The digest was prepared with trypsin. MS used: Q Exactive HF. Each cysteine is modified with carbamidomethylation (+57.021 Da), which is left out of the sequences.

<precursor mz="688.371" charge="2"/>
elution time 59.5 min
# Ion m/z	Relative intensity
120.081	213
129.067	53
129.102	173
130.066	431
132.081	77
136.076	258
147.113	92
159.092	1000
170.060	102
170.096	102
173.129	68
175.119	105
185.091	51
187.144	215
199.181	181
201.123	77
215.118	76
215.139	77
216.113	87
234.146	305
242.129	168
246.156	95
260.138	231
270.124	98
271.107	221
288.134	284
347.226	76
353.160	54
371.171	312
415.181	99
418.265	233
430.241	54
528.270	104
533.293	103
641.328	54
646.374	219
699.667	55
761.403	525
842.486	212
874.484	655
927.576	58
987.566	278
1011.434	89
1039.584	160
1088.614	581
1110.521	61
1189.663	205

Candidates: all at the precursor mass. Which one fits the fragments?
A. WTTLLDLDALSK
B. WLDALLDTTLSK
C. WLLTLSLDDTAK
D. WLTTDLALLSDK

The answer is WTTLLDLDALSK, option A.

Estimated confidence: 90%
Peak labels:
y1-H2O: 129.102
y1: 147.113
imm(W): 159.092
int LS-CO: 173.129
int TL-CO: 187.144
int LS: 201.123
int TL: 215.139
y2: 234.146
a2: 260.138
b2-H2O: 270.124
b2: 288.134
y3: 347.226
b3-H2O: 371.171
int DLDA: 415.181
y4: 418.265
y5: 533.293
y6: 646.374
y7: 761.403
y8: 874.484
y9: 987.566
y10: 1088.614
y11: 1189.663